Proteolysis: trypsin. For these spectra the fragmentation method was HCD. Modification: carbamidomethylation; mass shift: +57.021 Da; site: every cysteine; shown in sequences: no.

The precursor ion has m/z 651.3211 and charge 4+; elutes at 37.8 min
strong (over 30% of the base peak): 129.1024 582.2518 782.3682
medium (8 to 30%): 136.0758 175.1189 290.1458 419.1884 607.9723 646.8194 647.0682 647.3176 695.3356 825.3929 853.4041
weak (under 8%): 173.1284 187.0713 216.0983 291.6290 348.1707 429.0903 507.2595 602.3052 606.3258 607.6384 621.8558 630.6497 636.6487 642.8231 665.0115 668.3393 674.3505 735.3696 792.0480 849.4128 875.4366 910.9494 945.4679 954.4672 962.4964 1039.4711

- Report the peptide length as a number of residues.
  Number of residues: 22.

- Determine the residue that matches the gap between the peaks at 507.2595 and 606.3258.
  For a gap of 99.0663, the match is valine (V), with residue mass 99.0684.

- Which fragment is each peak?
  175.1189 → y1 +R
290.1458 → y2 +D
419.1884 → y3 +E
582.2518 → y4 +Y
291.6290 → y4(2+)
695.3356 → y5 +L
348.1707 → y5(2+)
782.3682 → y6 +S
853.4041 → y7 +A
1039.4711 → y9 +GE
825.3929 → y21(3+)
507.2595 → b4
606.3258 → b5 +V
735.3696 → b6 +E
849.4128 → b7 +N
962.4964 → b8 +L
875.4366 → b15(2+)
910.9494 → b16(2+) +A
607.6384 → b16(3+)
954.4672 → b17(2+) +S
636.6487 → b17(3+)
674.3505 → b18(3+) +L
945.4679 → b8-NH3
646.8194 → precursor-H2O(4+)
647.0682 → precursor-NH3(4+)
187.0713 → internal EG
216.0983 → internal TN
136.0758 → imm(Y)
607.9723 → b16(3+) 13C
647.3176 → precursor-NH3(4+) 13C

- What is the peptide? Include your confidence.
  KTNYVENLKEKSEGEASLYEDR, 0.99

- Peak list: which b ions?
  b4, b5, b6, b7, b8, b15, b16, b17 and b18.

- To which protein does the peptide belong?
  Outer dynein arm-docking complex subunit 4 (ODAD4, Q96NG3), residues 496 to 517.

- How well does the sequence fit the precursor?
  Error in ppm: -0.2 (calculated m/z 651.3212).